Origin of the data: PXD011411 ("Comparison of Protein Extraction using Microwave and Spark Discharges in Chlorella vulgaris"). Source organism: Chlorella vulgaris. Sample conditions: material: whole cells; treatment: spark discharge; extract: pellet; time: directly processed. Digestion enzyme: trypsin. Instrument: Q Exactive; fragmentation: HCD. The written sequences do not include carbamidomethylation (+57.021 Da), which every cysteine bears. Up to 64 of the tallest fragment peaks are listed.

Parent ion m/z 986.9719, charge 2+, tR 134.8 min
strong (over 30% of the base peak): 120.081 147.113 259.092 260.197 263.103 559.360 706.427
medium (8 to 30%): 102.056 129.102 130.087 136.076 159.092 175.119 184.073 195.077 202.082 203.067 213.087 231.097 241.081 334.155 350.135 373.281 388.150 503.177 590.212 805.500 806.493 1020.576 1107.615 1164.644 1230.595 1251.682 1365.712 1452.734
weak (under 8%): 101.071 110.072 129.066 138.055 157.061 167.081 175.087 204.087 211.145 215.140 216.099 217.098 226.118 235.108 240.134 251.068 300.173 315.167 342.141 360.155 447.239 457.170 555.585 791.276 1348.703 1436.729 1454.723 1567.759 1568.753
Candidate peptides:
* EEFDSNSGSSQVFWLLK (high, 99%)
PTMs: none
Elemental formula: C89H129N21O30
Precursor mass error: +4.0 ppm
Matched intensity: 84%
Cleavages seen: 14 of 16
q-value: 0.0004
Protein: peptidylprolyl isomerase (D9Q98_005486, A0A9D4TM31)
Residues: 344-360
Protein's organism: Chlorella vulgaris
Fragment matches: 147.113 is y1 | 260.197 is y2 | 373.281 is y3 | 559.360 is y4 | 706.427 is y5 | 805.500 is y6 | 1020.576 is y8 | 1107.615 is y9 | 1164.644 is y10 | 1251.682 is y11 | 1365.712 is y12 | 1452.734 is y13 | 1567.759 is y14 | 259.092 is b2 | 129.102 is y1-H2O | 130.087 is y1-NH3 | 1348.703 is y12-NH3 | 241.081 is b2-H2O | 388.150 is b3-H2O | 503.177 is b4-H2O | 590.212 is b5-H2O | 791.276 is b7-H2O | 102.056 is a1 | 231.097 is a2 | 184.073 is SN-H2O internal | 202.082 is SN internal | 203.067 is DS internal | 216.099 is SQ internal | 235.108 is FD-CO internal | 263.103 is FD internal | 315.167 is SQV internal | 334.155 is FW internal | 350.135 is FDS internal | 447.239 is FWL internal | 101.071 is imm(Q) | 120.081 is imm(F) | 159.092 is imm(W) | 1568.753 is y14 13C